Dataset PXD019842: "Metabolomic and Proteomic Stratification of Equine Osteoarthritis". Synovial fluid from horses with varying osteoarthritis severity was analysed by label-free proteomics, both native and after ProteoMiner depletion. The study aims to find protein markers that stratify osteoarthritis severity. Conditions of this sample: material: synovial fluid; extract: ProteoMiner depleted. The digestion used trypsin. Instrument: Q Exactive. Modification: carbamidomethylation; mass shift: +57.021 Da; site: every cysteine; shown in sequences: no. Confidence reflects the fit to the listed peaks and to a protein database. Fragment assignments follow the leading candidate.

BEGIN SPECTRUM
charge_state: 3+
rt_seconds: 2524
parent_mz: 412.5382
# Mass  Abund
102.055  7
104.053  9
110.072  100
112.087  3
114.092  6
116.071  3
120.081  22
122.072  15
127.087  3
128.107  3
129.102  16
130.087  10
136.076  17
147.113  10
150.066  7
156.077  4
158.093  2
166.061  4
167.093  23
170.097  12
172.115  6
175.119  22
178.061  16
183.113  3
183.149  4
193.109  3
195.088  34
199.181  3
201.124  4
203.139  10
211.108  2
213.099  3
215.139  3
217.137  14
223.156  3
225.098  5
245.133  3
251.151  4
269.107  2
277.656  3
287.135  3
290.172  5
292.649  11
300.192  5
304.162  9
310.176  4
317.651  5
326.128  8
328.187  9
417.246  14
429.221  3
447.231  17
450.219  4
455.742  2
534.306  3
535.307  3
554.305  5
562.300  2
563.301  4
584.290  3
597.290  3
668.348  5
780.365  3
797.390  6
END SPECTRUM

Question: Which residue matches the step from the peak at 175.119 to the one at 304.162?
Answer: They sit 129.043 apart, and that matches glutamate (E) (residue mass 129.043).

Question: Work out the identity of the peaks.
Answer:
y(1)+ +R	175.119
y(2)+ +E	304.162
y(3)+ +I	417.246
y(4)+ +H	554.305
y(4)++	277.656
y(5)+ +N	668.348
y(6)+ +E	797.390
y(7)++ +L	455.742
b(2)+ +GH	195.088
b(3)+ +M	326.128
y(1)-NH3+	158.093
y(2)-NH3+	287.135
y(6)-NH3+	780.365
y(7)-NH3++	447.231
a(2)+	167.093
int. ML-CO	217.137
int. HI-CO	223.156
int. ML	245.133
int. HI	251.151
int. HM	269.107
imm E	102.055
imm M	104.053
imm H	110.072
imm R-NH3	112.087

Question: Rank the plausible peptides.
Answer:
1) GHMLENHIER	very high